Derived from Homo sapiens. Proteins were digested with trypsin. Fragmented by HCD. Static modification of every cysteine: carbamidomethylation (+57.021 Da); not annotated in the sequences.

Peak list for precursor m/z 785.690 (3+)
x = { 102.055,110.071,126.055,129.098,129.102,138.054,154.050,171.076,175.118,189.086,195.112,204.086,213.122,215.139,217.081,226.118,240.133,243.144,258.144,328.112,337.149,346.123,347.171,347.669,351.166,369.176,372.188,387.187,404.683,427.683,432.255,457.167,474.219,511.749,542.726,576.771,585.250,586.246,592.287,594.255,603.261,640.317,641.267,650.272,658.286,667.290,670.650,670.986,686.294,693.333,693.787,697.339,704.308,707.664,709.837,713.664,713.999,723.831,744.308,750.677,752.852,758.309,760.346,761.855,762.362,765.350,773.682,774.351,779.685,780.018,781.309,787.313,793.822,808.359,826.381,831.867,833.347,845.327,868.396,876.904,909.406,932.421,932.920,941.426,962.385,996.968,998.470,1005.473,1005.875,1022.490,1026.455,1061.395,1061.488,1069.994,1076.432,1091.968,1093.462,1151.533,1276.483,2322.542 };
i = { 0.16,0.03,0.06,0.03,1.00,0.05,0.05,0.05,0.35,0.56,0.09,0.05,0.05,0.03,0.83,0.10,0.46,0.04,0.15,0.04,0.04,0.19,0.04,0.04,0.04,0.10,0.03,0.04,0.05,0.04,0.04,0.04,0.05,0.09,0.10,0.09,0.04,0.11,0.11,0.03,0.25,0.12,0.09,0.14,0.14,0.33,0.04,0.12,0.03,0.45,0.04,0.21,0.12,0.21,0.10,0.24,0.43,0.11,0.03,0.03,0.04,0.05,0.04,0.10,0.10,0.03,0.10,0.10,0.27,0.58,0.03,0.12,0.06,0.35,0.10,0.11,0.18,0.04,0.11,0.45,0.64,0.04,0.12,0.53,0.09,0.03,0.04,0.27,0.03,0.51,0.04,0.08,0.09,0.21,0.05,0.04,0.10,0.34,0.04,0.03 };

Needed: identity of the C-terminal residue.
Arginine, R.

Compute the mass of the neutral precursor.
2354.048 Da, which is the difference m/z − 1.00728 multiplied by 3.

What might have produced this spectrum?
SEEKETEENKELTDTCKER
Match probability: 99%

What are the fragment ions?
217.081 b2; 909.406 y7; 780.018 p-17^3+; 189.086 a2; 941.426 y15^2+; 1022.490 y8; 240.133 int EK-18; 876.904 y14^2+; 693.333 y5; 713.999 y17^3+ M+1; 808.359 y6; 175.118 y1; 1151.533 y9; 667.290 b11^2+; 1005.473 y16^2+; 779.685 p-18^3+; 603.261 b5; 713.664 y17^3+; 697.339 y11^2+; 1069.994 y17^2+; 346.123 b3; 833.347 b7; 102.055 immonium E; 258.144 int EK; 658.286 b11-18^2+; 932.920 y15-17^2+; 704.308 b6; 640.317 y10^2+; 831.867 b14^2+; 592.287 y4; 868.396 y14-17^2+; 723.831 b12^2+; 774.351 b13^2+; 762.362 y12^2+ M+1; 369.176 int EEK-18; 761.855 y12^2+; 826.381 y13^2+; 962.385 b8; 511.749 y8^2+; 1061.488 y17-17^2+; 404.683 y6^2+; 474.219 b4; 1076.432 b9; 432.255 y3; 243.144 int NK; 752.852 y12-18^2+; 585.250 b5-18; 932.421 y15-18^2+; 670.650 y16^3+; 1026.455 b17^2+; 387.187 int EEK; 328.112 b3-18; 347.171 y5^2+; 996.968 y16-17^2+; 594.255 b10-17^2+; 765.350 b13-18^2+; 372.188 int ENK; 215.139 int LT; 686.294 b6-18